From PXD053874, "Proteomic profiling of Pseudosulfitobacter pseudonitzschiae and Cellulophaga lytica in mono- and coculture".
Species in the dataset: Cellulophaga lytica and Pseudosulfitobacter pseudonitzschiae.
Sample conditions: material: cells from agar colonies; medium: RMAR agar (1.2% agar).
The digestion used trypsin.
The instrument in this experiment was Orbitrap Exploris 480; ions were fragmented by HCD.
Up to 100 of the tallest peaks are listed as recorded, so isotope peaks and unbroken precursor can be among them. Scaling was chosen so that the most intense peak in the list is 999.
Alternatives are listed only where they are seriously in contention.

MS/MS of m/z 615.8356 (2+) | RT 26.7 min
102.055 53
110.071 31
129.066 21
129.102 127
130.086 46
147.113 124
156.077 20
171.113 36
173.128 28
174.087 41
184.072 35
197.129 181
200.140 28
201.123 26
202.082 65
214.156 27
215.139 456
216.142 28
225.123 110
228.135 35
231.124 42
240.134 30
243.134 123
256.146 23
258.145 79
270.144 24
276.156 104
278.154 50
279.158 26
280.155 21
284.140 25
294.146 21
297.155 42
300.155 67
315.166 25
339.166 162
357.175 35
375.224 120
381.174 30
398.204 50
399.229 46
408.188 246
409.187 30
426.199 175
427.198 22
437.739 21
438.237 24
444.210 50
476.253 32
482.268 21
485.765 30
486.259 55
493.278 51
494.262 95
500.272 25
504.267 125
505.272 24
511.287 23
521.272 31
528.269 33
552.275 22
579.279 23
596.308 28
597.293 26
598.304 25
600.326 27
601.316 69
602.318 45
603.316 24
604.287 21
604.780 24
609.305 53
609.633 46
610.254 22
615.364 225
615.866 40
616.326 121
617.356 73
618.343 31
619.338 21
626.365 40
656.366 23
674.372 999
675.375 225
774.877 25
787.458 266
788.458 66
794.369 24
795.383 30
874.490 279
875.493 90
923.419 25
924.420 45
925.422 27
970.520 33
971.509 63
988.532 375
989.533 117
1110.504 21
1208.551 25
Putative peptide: ELNSIGLEVEK
Match probability: 99%
Chemical formula: C53H91N13O20; Error: +5.1 ppm; Share of listed intensity explained: 67%; Protein's organism: Cellulophaga lytica; Measured neutral mass: 1229.657 Da; Stretches of unproven order: E1-L2, G6-L7
Assigned peaks:
| m/z | ion |
|---|---|
| 102.055 | a1 |
| 129.102 | y1-18 |
| 130.086 | y1-17 |
| 147.113 | y1 |
| 171.113 | int(IG) |
| 173.128 | int(SI-28) |
| 174.087 | int(NS-28) |
| 184.072 | int(NS-18) |
| 200.140 | int(LN-28) |
| 201.123 | int(SI) |
| 202.082 | int(NS) |
| 215.139 | a2 |
| 216.142 | a2+i |
| 225.123 | b2-18 |
| 228.135 | int(LN) |
| 243.134 | b2 |
| 258.145 | y2-18 |
| 276.156 | y2 |
| 297.155 | int(LNS-18) |
| 300.155 | int(GLE) |
| 315.166 | int(LNS) |
| 339.166 | b3-18 |
| 357.175 | b3 |
| 375.224 | y3 |
| 426.199 | b4-18 |
| 444.210 | b4 |
| 485.765 | y9-18^2 |
| 486.259 | y4-18 |
| 504.267 | y4 |
| 505.272 | y4+i |
| 596.308 | b6-18 |
| 597.293 | b6-17 |
| 600.326 | y5-17 |
| 656.366 | y6-18 |
| 674.372 | y6 |
| 675.375 | y6+i |
| 787.458 | y7 |
| 788.458 | y7+i |
| 874.490 | y8 |
| 875.493 | y8+i |
| 970.520 | y9-18 |
| 971.509 | y9-17 |
| 988.532 | y9 |
| 989.533 | y9+i |